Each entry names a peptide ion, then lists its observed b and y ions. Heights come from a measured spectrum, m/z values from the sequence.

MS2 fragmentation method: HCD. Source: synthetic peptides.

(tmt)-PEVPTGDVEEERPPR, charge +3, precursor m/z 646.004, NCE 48
mz = 175.1190, int = 43, label = y1
mz = 185.1159, int = 1, label = y3++
mz = 263.1664, int = 8, label = y4++
mz = 272.1717, int = 10, label = y2
mz = 327.6877, int = 8, label = y5++
mz = 369.2245, int = 45, label = y3
mz = 392.2090, int = 3, label = y6++
mz = 456.2656, int = 100, label = b2
mz = 456.7303, int = 1, label = y7++
mz = 506.2645, int = 8, label = y8++
mz = 525.3256, int = 3, label = y4
mz = 555.3340, int = 40, label = b3
mz = 652.3867, int = 1, label = b4
mz = 654.3682, int = 2, label = y5
mz = 691.3389, int = 2, label = y12++
mz = 925.4828, int = 6, label = b7
mz = 1011.5218, int = 1, label = y8

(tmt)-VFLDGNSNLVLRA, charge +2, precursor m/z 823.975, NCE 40
mz = 246.1561, int = 10, label = y2
mz = 329.2386, int = 100, label = b1
mz = 458.3085, int = 9, label = y4
mz = 476.3070, int = 45, label = b2
mz = 571.3926, int = 10, label = y5
mz = 589.3911, int = 24, label = b3
mz = 685.4355, int = 8, label = y6
mz = 704.4180, int = 37, label = b4
mz = 761.4395, int = 12, label = b5
mz = 772.4676, int = 10, label = y7
mz = 875.4824, int = 14, label = b6
mz = 943.5320, int = 90, label = y9
mz = 962.5145, int = 13, label = b7
mz = 1058.5588, int = 15, label = y10
mz = 1076.5574, int = 33, label = b8
mz = 1171.6429, int = 10, label = y11
mz = 1189.6415, int = 9, label = b9
mz = 1318.7114, int = 21, label = y12

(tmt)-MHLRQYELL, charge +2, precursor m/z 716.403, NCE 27
mz = 132.1019, int = 2, label = y1
mz = 245.1860, int = 8, label = y2
mz = 361.2107, int = 19, label = b1
mz = 384.2310, int = 5, label = b4++
mz = 448.2603, int = 8, label = b5++
mz = 498.2696, int = 9, label = b2
mz = 529.7920, int = 11, label = b6++
mz = 536.3009, int = 2, label = y8++
mz = 594.3133, int = 84, label = b7++
mz = 611.3537, int = 6, label = b3
mz = 650.8553, int = 100, label = b8++
mz = 665.3505, int = 3, label = y5
mz = 767.4548, int = 4, label = b4
mz = 821.4516, int = 3, label = y6
mz = 934.5356, int = 4, label = y7
mz = 1071.5946, int = 13, label = y8
mz = 1187.6193, int = 4, label = b7

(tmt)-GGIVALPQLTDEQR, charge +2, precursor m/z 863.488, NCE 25
mz = 175.1190, int = 11, label = y1
mz = 287.1917, int = 7, label = b1
mz = 303.1775, int = 41, label = y2
mz = 344.2131, int = 8, label = b2
mz = 432.2201, int = 56, label = y3
mz = 457.2972, int = 39, label = b3
mz = 547.2471, int = 4, label = y4
mz = 556.3656, int = 41, label = b4
mz = 627.4027, int = 43, label = b5
mz = 648.2947, int = 4, label = y5
mz = 740.4868, int = 100, label = b6
mz = 761.3788, int = 3, label = y6
mz = 889.4374, int = 1, label = y7
mz = 965.5981, int = 4, label = b8
mz = 986.4902, int = 61, label = y8
mz = 1099.5742, int = 13, label = y9
mz = 1170.6113, int = 15, label = y10
mz = 1179.7299, int = 2, label = b10
mz = 1269.6797, int = 9, label = y11
mz = 1294.7568, int = 11, label = b11
mz = 1423.7994, int = 5, label = b12
mz = 1439.7853, int = 1, label = y13

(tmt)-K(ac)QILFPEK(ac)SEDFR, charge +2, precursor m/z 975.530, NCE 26
mz = 175.1190, int = 6, label = y1
mz = 322.1874, int = 100, label = y2
mz = 400.2757, int = 30, label = b1
mz = 437.2143, int = 6, label = y3
mz = 528.3343, int = 20, label = b2
mz = 641.4184, int = 31, label = b3
mz = 653.2889, int = 4, label = y5
mz = 754.5024, int = 39, label = b4
mz = 823.3945, int = 12, label = y6
mz = 901.5709, int = 53, label = b5
mz = 1049.4899, int = 35, label = y8
mz = 1127.6663, int = 6, label = b7
mz = 1196.5582, int = 19, label = y9
mz = 1297.7717, int = 4, label = b8
mz = 1309.6423, int = 15, label = y10
mz = 1422.7263, int = 10, label = y11
mz = 1550.7849, int = 8, label = y12
mz = 1628.8733, int = 15, label = b11

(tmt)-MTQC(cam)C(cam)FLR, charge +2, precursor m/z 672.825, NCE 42
mz = 175.1190, int = 100, label = y1
mz = 288.2030, int = 12, label = y2
mz = 361.2107, int = 33, label = b1
mz = 435.2714, int = 12, label = y3
mz = 462.2584, int = 30, label = b2
mz = 590.3170, int = 54, label = b3
mz = 595.3021, int = 13, label = y4
mz = 750.3476, int = 26, label = b4
mz = 755.3327, int = 10, label = y5
mz = 883.3913, int = 19, label = y6
mz = 910.3782, int = 21, label = b5
mz = 984.4390, int = 17, label = y7
mz = 1057.4467, int = 8, label = b6

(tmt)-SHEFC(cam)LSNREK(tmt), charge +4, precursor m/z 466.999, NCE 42
mz = 227.6342, int = 42, label = b2++
mz = 292.1555, int = 38, label = b3++
mz = 317.2022, int = 65, label = b1
mz = 365.6897, int = 13, label = b4++
mz = 376.2757, int = 45, label = y1
mz = 388.2348, int = 9, label = y4++
mz = 431.7508, int = 33, label = y5++
mz = 445.7050, int = 6, label = b5++
mz = 454.2611, int = 100, label = b2
mz = 488.2929, int = 36, label = y6++
mz = 505.3183, int = 20, label = y2
mz = 568.3082, int = 49, label = y7++
mz = 583.3038, int = 35, label = b3
mz = 641.8424, int = 26, label = y8++
mz = 706.3637, int = 7, label = y9++
mz = 730.3721, int = 5, label = b4

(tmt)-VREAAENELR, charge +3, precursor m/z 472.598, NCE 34
mz = 175.1190, int = 76, label = y1
mz = 243.1735, int = 21, label = b2++
mz = 288.2030, int = 100, label = y2
mz = 307.6948, int = 12, label = b3++
mz = 329.2386, int = 11, label = b1
mz = 343.2133, int = 7, label = b4++
mz = 378.7319, int = 11, label = b5++
mz = 417.2456, int = 10, label = y3
mz = 443.2532, int = 38, label = b6++
mz = 485.3397, int = 1, label = b2
mz = 500.2747, int = 69, label = b7++
mz = 531.2885, int = 36, label = y4
mz = 544.2782, int = 3, label = y9++
mz = 564.7960, int = 62, label = b8++
mz = 621.3380, int = 13, label = b9++
mz = 660.3311, int = 31, label = y5
mz = 685.4194, int = 2, label = b4
mz = 731.3682, int = 25, label = y6
mz = 802.4053, int = 18, label = y7
mz = 885.4991, int = 8, label = b6
mz = 931.4479, int = 11, label = y8
mz = 999.5421, int = 9, label = b7
mz = 1087.5491, int = 1, label = y9
mz = 1128.5847, int = 5, label = b8

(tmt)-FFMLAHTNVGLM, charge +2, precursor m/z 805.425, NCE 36
mz = 377.2386, int = 12, label = b1
mz = 488.7675, int = 33, label = b6++
mz = 524.3070, int = 16, label = b2
mz = 539.2913, int = 49, label = b7++
mz = 596.3127, int = 37, label = b8++
mz = 645.8469, int = 15, label = b9++
mz = 655.3475, int = 41, label = b3
mz = 674.3577, int = 37, label = b10++
mz = 730.8997, int = 10, label = b11++
mz = 768.4316, int = 45, label = b4
mz = 839.4687, int = 100, label = b5
mz = 976.5276, int = 9, label = b6

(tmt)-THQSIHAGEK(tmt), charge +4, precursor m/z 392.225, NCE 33
mz = 253.1628, int = 1, label = y2++
mz = 281.6735, int = 3, label = y3++
mz = 311.8416, int = 24, label = b6+++
mz = 317.1921, int = 2, label = y4++
mz = 335.5207, int = 5, label = b7+++
mz = 342.1873, int = 8, label = b4++
mz = 354.5278, int = 12, label = b8+++
mz = 376.2757, int = 87, label = y1
mz = 385.7216, int = 13, label = y5++
mz = 397.5420, int = 1, label = b9+++
mz = 398.7294, int = 18, label = b5++
mz = 412.5613, int = 1, label = y9+++
mz = 442.2636, int = 1, label = y6++
mz = 467.2588, int = 26, label = b6++
mz = 502.7774, int = 1, label = b7++
mz = 505.3183, int = 41, label = y2
mz = 531.2881, int = 4, label = b8++
mz = 562.3398, int = 100, label = y3
mz = 633.3769, int = 39, label = y4
mz = 683.3674, int = 1, label = b4
mz = 770.4358, int = 2, label = y5
mz = 796.4515, int = 2, label = b5

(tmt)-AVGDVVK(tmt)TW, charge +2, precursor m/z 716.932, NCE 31
mz = 205.0972, int = 6, label = y1
mz = 301.2073, int = 59, label = b1
mz = 306.1448, int = 7, label = y2
mz = 400.2757, int = 38, label = b2
mz = 457.2972, int = 6, label = b3
mz = 564.3631, int = 78, label = b7++
mz = 572.3242, int = 100, label = b4
mz = 614.8869, int = 58, label = b8++
mz = 663.4027, int = 40, label = y3
mz = 671.3926, int = 39, label = b5
mz = 762.4711, int = 36, label = y4
mz = 770.4610, int = 45, label = b6
mz = 861.5396, int = 79, label = y5
mz = 976.5665, int = 13, label = y6
mz = 1033.5880, int = 65, label = y7
mz = 1132.6564, int = 50, label = y8

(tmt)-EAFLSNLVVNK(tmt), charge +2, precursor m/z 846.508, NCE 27
mz = 359.2128, int = 73, label = b1
mz = 376.2757, int = 57, label = y1
mz = 430.2499, int = 63, label = b2
mz = 490.3187, int = 100, label = y2
mz = 577.3184, int = 76, label = b3
mz = 589.3871, int = 98, label = y3
mz = 688.4555, int = 67, label = y4
mz = 690.4024, int = 82, label = b4
mz = 777.4344, int = 29, label = b5
mz = 801.5396, int = 20, label = y5
mz = 891.4774, int = 33, label = b6
mz = 915.5825, int = 24, label = y6
mz = 1002.6145, int = 72, label = y7
mz = 1004.5614, int = 48, label = b7
mz = 1103.6299, int = 50, label = b8
mz = 1115.6986, int = 35, label = y8
mz = 1202.6982, int = 41, label = b9
mz = 1262.7670, int = 22, label = y9
mz = 1333.8041, int = 20, label = y10

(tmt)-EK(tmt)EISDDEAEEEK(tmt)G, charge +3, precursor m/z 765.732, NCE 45
mz = 358.7390, int = 12, label = b2++
mz = 359.2128, int = 44, label = b1
mz = 423.2603, int = 83, label = b3++
mz = 433.2972, int = 65, label = y2
mz = 479.8023, int = 18, label = b4++
mz = 523.3184, int = 6, label = b5++
mz = 562.3398, int = 36, label = y3
mz = 580.8318, int = 48, label = b6++
mz = 638.3453, int = 100, label = b7++
mz = 691.3824, int = 43, label = y4
mz = 702.8666, int = 35, label = b8++
mz = 716.4707, int = 9, label = b2
mz = 738.3851, int = 13, label = b9++
mz = 802.9064, int = 10, label = b10++
mz = 820.4250, int = 16, label = y5
mz = 845.5133, int = 22, label = b3
mz = 891.4621, int = 17, label = y6
mz = 958.5974, int = 7, label = b4
mz = 1020.5047, int = 7, label = y7
mz = 1045.6294, int = 5, label = b5
mz = 1135.5316, int = 6, label = y8
mz = 1160.6564, int = 8, label = b6
mz = 1250.5586, int = 3, label = y9
mz = 1275.6832, int = 10, label = b7
mz = 1450.6747, int = 3, label = y11

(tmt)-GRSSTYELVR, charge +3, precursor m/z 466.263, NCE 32
mz = 175.1190, int = 49, label = y1
mz = 222.1500, int = 9, label = b2++
mz = 265.6660, int = 4, label = b3++
mz = 274.1874, int = 8, label = y2
mz = 359.7059, int = 4, label = b5++
mz = 387.2714, int = 26, label = y3
mz = 441.2375, int = 10, label = b6++
mz = 505.7589, int = 100, label = b7++
mz = 516.3140, int = 41, label = y4
mz = 562.3009, int = 67, label = b8++
mz = 611.8351, int = 28, label = b9++
mz = 679.3774, int = 38, label = y5
mz = 780.4250, int = 14, label = y6
mz = 867.4570, int = 8, label = y7
mz = 954.4891, int = 11, label = y8
mz = 1010.5104, int = 18, label = b7
mz = 1123.5945, int = 6, label = b8